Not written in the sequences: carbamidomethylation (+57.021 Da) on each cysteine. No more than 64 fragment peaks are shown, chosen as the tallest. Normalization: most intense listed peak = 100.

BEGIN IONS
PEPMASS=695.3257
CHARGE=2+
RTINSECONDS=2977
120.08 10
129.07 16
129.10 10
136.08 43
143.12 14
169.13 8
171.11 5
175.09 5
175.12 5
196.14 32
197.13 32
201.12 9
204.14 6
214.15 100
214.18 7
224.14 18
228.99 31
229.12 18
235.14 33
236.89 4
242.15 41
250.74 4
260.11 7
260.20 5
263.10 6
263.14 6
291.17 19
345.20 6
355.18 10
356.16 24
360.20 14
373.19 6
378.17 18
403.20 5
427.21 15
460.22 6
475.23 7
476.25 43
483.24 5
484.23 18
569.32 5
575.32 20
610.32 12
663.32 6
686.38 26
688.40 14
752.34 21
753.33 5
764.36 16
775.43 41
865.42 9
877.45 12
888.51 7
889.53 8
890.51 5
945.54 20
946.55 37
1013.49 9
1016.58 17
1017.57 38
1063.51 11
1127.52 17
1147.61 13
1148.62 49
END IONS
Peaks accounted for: 136.08 = immonium Y; 235.14 = a2; 752.34 = y6; 378.17 = b3; 1127.52 = y9; 360.20 = y3; 120.08 = immonium F; 865.42 = y7; 475.23 = y4; 263.14 = b2; 175.12 = y1
Best candidate: YVDFLYNDNAR
Confidence: 0.99
Chemical formula: C63H88N16O20
Calculated mass: 1388.6361 Da
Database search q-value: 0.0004

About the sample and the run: Sample details: organism: Metallosphaera javensis; material: whole cells; treatment: none (host monoculture). Proteolytic enzyme: trypsin. MS instrument: Orbitrap Exploris 480 | fragmentation: HCD.